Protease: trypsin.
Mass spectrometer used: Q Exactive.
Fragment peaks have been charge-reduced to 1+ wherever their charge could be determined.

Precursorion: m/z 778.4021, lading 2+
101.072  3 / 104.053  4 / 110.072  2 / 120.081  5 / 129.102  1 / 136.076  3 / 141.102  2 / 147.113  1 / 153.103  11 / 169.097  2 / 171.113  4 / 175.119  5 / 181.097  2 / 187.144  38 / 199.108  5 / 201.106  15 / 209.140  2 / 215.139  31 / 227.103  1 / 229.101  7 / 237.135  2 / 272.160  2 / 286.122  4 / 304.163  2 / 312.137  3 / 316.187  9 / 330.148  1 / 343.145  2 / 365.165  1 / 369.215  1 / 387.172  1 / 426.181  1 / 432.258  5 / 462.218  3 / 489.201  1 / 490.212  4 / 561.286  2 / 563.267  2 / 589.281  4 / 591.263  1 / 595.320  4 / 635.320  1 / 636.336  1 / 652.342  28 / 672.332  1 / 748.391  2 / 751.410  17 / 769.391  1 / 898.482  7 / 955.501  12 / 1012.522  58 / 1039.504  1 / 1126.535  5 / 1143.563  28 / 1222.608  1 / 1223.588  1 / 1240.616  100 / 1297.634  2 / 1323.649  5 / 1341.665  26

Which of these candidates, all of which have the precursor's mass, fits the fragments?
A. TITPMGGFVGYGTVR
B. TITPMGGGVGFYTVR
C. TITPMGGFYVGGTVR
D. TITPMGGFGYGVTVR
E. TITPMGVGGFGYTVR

It's A: TITPMGGFVGYGTVR.

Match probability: 0.99
Peak annotations: 1240.616 (y12), 1012.522 (y10), 187.144 (a2), 215.139 (b2), 652.342 (y6), 1143.563 (y11), 1341.665 (y13), 751.410 (y7), 201.106 (internal PM-CO), 955.501 (y9), 316.187 (b3), 229.101 (internal PM), 898.482 (y8), 120.081 (immonium F), 199.108 (internal TP), 1323.649 (y13-H2O), 175.119 (y1), 1126.535 (y11-NH3), 432.258 (y4), 490.212 (internal PMGGF), 286.122 (internal PMG), 589.281 (internal PMGGFV), 171.113 (internal TP-CO), 104.053 (immonium M), 595.320 (y5), 136.076 (immonium Y), 312.137 (internal TPM-H2O), 343.145 (internal PMGG), 181.097 (internal TP-H2O), 330.148 (internal TPM), 1222.608 (y12-H2O), 769.391 (p-H2O++), 387.172 (internal TPMG), 635.320 (y6-NH3), 1223.588 (y12-NH3)